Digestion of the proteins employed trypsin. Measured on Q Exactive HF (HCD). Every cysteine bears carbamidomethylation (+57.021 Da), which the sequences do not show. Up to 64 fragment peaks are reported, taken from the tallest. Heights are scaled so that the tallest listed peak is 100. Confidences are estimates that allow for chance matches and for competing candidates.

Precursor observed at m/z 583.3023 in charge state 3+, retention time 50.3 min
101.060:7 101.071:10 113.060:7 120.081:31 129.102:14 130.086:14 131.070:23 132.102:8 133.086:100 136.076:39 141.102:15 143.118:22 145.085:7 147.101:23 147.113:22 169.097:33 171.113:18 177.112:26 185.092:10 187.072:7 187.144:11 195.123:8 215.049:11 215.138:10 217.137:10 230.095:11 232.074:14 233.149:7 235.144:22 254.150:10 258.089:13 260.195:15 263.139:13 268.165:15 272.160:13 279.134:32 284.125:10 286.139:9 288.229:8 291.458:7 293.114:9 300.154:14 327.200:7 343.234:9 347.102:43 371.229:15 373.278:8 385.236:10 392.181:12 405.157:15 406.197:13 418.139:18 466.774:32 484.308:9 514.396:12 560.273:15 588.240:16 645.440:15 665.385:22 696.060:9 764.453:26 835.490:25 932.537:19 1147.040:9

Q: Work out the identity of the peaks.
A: 147.113 (y(1) +K) | 260.195 (y(2) +L) | 373.278 (y(3) +L) | 187.144 (y(3)++) | 665.385 (y(5) +YE) | 764.453 (y(6) +V) | 835.490 (y(7) +A) | 932.537 (y(8) +P) | 466.774 (y(8)++) | 232.074 (b(2) +AC) | 347.102 (b(3) +D) | 418.139 (b(4) +A) | 588.240 (b(6) +LG) | 129.102 (y(1)-H2O) | 130.086 (y(1)-NH3) | 484.308 (y(4)-H2O) | 268.165 (int PAV) | 284.125 (int DPA) | 286.139 (int GLD) | 300.154 (int DAL) | 392.181 (int VYE) | 406.197 (int YEL) | 560.273 (int PAVYE) | 136.076 (imm(Y))

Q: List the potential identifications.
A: ACDALGLDPAVYELLK
Match probability: 99%

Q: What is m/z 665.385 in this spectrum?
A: Peak m/z 665.385 -> y(5): the last 5 residues (YELLK), charge 1+.